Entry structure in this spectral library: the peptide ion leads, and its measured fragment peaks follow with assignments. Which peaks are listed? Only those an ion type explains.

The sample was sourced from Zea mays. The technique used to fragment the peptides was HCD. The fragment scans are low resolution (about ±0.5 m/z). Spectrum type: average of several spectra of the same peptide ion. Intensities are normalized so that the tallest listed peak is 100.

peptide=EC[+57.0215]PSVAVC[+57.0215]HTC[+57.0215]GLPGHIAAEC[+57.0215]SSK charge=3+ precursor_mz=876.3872
147.08[26] = y1
272.14[18] = b2-H2O
290.16[18] = b2
481.38[25] = y4
579.07[39] = y11++
681.44[22] = y6
743.40[16] = b7
752.45[53] = y7
753.56[25] = y7 isotope
780.33[100] = y22+++
833.73[28] = y23+++
862.85[20] = y16++
865.41[36] = y8
870.81[15] = prec-H2O+++
943.27[33] = y17++
992.58[29] = y18++
1077.88[17] = y20++
1120.80[30] = y21++
1156.58[69] = y11
1157.61[47] = y11 isotope
1169.55[27] = y22++
Match probability: 0.99

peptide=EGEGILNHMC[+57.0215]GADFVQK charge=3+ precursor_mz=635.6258
147.18[37] = y1
159.07[50] = a2
169.07[37] = b2-H2O
187.03[84] = b2
257.20[39] = y2-H2O
258.15[46] = y2-NH3
275.14[33] = y2
298.15[31] = b3-H2O
355.11[93] = b4-H2O
374.29[26] = y3
468.17[27] = b5-H2O or y12-H2O+++
521.38[29] = y4
596.90[93] = y10++
626.39[28] = b12-H2O++
653.99[74] = y11++
710.57[100] = y12++
764.50[57] = y7
765.49[27] = y7 isotope
795.55[73] = y14++
924.44[46] = y8
1055.48[48] = y9
Match probability: 0.99

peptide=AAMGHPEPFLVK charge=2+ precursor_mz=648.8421
129.12[24] = y1-H2O
147.11[40] = y1
246.21[24] = y2 or a3
359.31[9] = y3
440.26[59] = a5
468.25[48] = b5
469.38[10] = b5 isotope
483.88[16] = y8++
512.48[11] = y9++
577.94[16] = y10++
603.45[41] = y5
604.44[9] = y5 isotope
613.47[11] = y11++
694.34[21] = b7
829.56[100] = y7
830.52[31] = y7 isotope
910.48[8] = a9
938.49[45] = b9
939.53[15] = b9 isotope
1023.57[24] = y9
1024.55[8] = y9 isotope
1051.54[49] = b10
1052.56[20] = b10 isotope
1150.61[17] = b11
1151.69[6] = b11 isotope
Match probability: 0.99